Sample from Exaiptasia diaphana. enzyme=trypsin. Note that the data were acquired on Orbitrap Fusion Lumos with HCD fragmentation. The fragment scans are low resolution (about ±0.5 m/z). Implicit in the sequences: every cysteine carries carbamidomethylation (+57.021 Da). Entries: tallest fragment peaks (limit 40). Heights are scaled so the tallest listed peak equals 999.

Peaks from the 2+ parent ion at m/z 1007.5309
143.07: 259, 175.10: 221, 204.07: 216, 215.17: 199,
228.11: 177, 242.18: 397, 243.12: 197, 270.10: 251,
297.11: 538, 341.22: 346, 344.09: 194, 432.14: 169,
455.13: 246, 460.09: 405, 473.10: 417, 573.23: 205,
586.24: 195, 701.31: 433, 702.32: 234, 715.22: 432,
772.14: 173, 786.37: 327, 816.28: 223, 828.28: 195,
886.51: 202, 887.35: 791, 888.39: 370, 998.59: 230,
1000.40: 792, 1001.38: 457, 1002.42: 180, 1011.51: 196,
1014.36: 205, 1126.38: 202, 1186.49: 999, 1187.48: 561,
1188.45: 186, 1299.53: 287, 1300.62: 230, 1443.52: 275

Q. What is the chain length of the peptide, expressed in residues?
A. 17 residues.

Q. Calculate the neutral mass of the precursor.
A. 2013.047 Da, which is the difference m/z − 1.00728 multiplied by 2.

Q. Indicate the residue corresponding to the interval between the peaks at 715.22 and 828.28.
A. Observed difference: 113.06. Matching residue: leucine or isoleucine (L/I). Residue mass: 113.08.

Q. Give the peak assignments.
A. y1 175.10, y5 573.23, y6 701.31, y7 816.28, y8 887.35, y9 1000.40, y10 1186.49, y11 1299.53, y15(2+) 886.51, b4 473.10, b5 586.24, b6 715.22, b7 828.28, b8 1014.36, y2-18 228.11, b4-18 455.13, precursor-18(2+) 998.59, y6 M+1 702.32, y8 M+1 888.39, y9 M+1 1001.38, y10 M+1 1187.48, y11 M+1 1300.62

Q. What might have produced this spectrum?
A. EIDDLELWIADKEVVAR, 99%

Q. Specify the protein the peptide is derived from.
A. Spectrin beta chain (A0A913X4F3), residues 1751 to 1767 (shared; other genes: 1).